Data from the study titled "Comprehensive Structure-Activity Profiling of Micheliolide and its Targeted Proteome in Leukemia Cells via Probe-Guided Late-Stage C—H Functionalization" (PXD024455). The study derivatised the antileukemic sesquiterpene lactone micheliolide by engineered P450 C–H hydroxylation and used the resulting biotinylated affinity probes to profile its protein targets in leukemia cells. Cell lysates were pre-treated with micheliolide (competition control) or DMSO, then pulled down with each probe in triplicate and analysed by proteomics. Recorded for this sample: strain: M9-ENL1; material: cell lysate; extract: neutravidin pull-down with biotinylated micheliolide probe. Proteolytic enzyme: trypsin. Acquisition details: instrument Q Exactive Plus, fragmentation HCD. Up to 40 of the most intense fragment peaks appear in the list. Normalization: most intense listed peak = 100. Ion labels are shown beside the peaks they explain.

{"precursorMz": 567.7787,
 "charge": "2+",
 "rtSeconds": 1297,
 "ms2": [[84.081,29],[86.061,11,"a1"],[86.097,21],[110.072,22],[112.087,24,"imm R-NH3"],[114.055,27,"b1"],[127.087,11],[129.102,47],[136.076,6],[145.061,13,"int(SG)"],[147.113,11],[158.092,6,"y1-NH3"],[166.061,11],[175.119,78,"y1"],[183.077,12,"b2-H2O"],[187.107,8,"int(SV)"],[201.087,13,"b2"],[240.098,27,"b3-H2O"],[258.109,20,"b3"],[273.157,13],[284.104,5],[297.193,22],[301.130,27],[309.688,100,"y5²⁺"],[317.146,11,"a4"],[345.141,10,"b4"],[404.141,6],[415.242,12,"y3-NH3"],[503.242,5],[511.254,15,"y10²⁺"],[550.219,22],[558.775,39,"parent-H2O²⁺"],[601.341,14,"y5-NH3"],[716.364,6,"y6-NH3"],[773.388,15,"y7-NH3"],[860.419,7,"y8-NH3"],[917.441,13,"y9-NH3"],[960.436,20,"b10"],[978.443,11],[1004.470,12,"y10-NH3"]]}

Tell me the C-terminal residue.
R, arginine.

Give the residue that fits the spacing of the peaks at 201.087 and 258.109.
A difference of 57.022 is observed; it matches glycine (G), residue mass 57.021.

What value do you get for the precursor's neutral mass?
1133.543 Da, which is the difference m/z − 1.00728 multiplied by 2.

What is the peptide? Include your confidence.
#1 (+42.01)-ASGSGDSVTRR - secure